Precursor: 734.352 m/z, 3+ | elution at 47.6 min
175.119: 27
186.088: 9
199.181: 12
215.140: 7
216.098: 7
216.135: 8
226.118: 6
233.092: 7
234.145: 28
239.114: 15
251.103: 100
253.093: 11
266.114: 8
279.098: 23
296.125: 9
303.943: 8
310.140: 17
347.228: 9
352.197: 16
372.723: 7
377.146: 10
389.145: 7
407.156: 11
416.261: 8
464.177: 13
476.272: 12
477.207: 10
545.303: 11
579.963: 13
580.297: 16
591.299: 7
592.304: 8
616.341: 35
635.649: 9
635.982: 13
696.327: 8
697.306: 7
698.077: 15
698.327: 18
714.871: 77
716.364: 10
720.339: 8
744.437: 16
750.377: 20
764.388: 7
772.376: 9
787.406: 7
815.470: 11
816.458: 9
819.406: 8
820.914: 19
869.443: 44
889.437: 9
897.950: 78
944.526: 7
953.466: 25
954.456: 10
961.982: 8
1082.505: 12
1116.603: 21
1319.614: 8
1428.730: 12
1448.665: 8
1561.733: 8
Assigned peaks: int QG = 186.09; y2-H2O = 216.14; int PQ = 226.12; y2 = 234.15; a2 = 251.10; b2 = 279.10; int PPD = 310.14; y3 = 347.23; b3-H2O = 389.15; b3 = 407.16; b4 = 464.18; y4 = 476.27; y5 = 591.30; y12++ = 714.87; y6 = 720.34; y13++ = 772.38; y7 = 819.41; y14++ = 820.91; y15++ = 869.44; y16-NH3++ = 889.44; y16++ = 897.95; y17-NH3++ = 953.47; y17++ = 961.98; y12 = 1428.73
First choice: DYQGPPDPQRVEVEDEISK
Confidence: near certain, 99%
Mods: none
Elemental formula: C94H145N25O36
Bonds covered: 12 of 18
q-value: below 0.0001
Protein: Myomesin-3 (Myom3, A2ABU4)
Position in protein: 937-955
Stretches of unproven order: D1-Y2, P8-E12, S18-K19

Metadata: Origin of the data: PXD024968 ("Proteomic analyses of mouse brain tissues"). organism=Mus musculus. Digest: trypsin. The mass spectrometer used was Q Exactive HF, with HCD as the fragmentation method.